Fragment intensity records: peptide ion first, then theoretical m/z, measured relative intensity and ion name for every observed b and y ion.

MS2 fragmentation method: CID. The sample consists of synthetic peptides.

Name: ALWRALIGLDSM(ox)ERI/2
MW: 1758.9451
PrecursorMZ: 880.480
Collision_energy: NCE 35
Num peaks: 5
651.3130 50 y5
814.9325 17 b14++
824.5141 100 b7
936.4455 8 y8
1109.6466 100 b10

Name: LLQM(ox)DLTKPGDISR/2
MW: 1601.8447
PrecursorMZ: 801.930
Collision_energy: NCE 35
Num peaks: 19
375.2350 38 y3
502.2694 3 b4
547.2834 6 y5
614.8157 6 b11++
617.2963 9 b5
624.8163 6 y11++
644.3362 100 y6
688.8456 12 y12++
730.3804 9 b6
745.3876 12 y13++
772.4312 22 y7
831.4280 6 b7
873.4789 22 y8
959.5230 9 b8
986.5629 22 y9
1056.5758 6 b9
1101.5898 12 y10
1228.6241 22 b11
1248.6252 3 y11

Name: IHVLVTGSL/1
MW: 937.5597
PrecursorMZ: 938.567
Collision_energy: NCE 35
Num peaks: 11
350.2187 34 b3
377.2031 4 y4
463.3027 30 b4
476.2715 3 y5
562.3712 88 b5
589.3555 9 y6
663.4188 46 b6
688.4240 11 y7
720.4403 39 b7
807.4723 100 b8
825.4828 9 y8

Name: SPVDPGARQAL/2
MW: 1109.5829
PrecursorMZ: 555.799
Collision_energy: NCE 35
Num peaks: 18
185.0921 4 b2
284.1605 9 b3
356.7086 17 y7++
399.1874 69 b4
414.2221 2 y8++
454.7329 4 b9++
463.7563 3 y9++
487.2987 3 y4
490.2514 30 b10++
496.2402 1 b5
512.2827 10 y10++
615.3573 4 y6
624.2988 2 b7
712.4100 100 y7
780.3999 2 b8
827.4370 27 y8
908.4584 2 b9
926.5054 6 y9

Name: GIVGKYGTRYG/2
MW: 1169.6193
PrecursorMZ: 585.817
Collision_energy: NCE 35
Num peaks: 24
171.1128 2 b2
228.1525 2 b5++
239.1026 1 y2
270.1812 6 b3
309.6841 1 b6++
327.2027 6 b4
395.2037 5 y3
422.7192 18 y7++
451.2299 31 y8++
455.2976 10 b5
466.7693 21 b9++
496.2514 9 y4
500.7642 60 y9++
548.3009 18 b10++
553.2729 48 y5
557.3062 11 y10++
618.3610 17 b6
675.3824 4 b7
716.3362 100 y6
776.4301 2 b8
844.4312 15 y7
901.4526 37 y8
932.5312 1 b9
1000.5211 10 y9

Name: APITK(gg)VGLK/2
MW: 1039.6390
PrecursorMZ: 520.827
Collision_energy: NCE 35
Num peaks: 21
169.0972 7 b2
260.1969 7 y2
282.1812 10 b3
313.1870 1 b5++
317.2183 20 y3
362.7213 1 b6++
380.2398 2 y6++
383.2289 5 b4
391.2320 1 b7++
416.2867 27 y4
436.7818 19 y7++
447.7740 3 b8++
485.3082 100 y8++
625.3668 15 b5
658.4246 19 y5
724.4352 21 b6
759.4723 54 y6
781.4567 11 b7
872.5564 28 y7
894.5407 21 b8
969.6091 1 y8

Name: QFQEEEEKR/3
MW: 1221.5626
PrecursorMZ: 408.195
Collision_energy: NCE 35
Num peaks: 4
281.1532 33 y4++
345.6745 100 y5++
474.2251 67 y7++
561.2991 33 y4

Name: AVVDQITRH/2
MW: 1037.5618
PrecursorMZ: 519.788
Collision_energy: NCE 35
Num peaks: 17
156.0768 17 y1
171.1128 13 b2
270.1812 6 b3
312.1779 15 y2
327.6877 8 y5++
385.2082 25 b4
413.2256 41 y3
434.7354 100 y7++
442.2534 2 b8++
484.2696 12 y8++
526.3096 18 y4
626.3508 6 b6
654.3682 34 y5
727.3985 3 b7
769.3951 44 y6
868.4636 29 y7
883.4996 59 b8

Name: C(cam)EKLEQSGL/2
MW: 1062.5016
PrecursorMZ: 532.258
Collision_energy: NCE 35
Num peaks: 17
189.1234 13 y2
276.1554 20 y3
290.0805 13 b2
387.7214 4 y7++
394.6840 8 b6++
404.2140 28 y4
418.1755 10 b3
438.2000 31 b7++
452.2427 23 y8++
466.7108 100 b8++
533.2566 4 y5
646.3406 12 y6
660.3021 22 b5
774.4356 22 y7
788.3607 39 b6
875.3928 16 b7
932.4142 13 b8

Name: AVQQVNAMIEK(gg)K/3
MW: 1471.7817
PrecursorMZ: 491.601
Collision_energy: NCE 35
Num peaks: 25
147.1128 2 y1
171.1128 21 b2
195.1290 1 y2++
259.6503 1 y3++
299.1714 10 b3
316.1923 18 y4++
381.7126 16 y5++
389.2507 19 y2
417.2311 12 y6++
427.2299 5 b4
474.2526 23 y7++
518.2933 47 y3
523.7868 26 y8++
526.2984 10 b5
587.8161 43 y9++
631.3774 55 y4
640.3413 6 b6
651.8453 100 y10++
663.8453 3 b11++
701.3796 2 y11++
711.3784 30 b7
762.4178 9 y5
833.4550 3 y6
842.4189 13 b8
947.4979 1 y7

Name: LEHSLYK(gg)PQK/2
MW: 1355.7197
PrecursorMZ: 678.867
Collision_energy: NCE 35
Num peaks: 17
275.1714 1 y2
372.2242 30 y3
380.1928 10 b3
467.2249 6 b4
489.2744 2 y7++
557.8038 100 y8++
580.3090 13 b5
605.8144 7 b9++
614.3621 20 y4
622.3251 14 y9++
743.3723 14 b6
777.4254 29 y5
890.5094 15 y6
977.5414 28 y7
985.5101 34 b7
1114.6003 6 y8
1210.6215 5 b9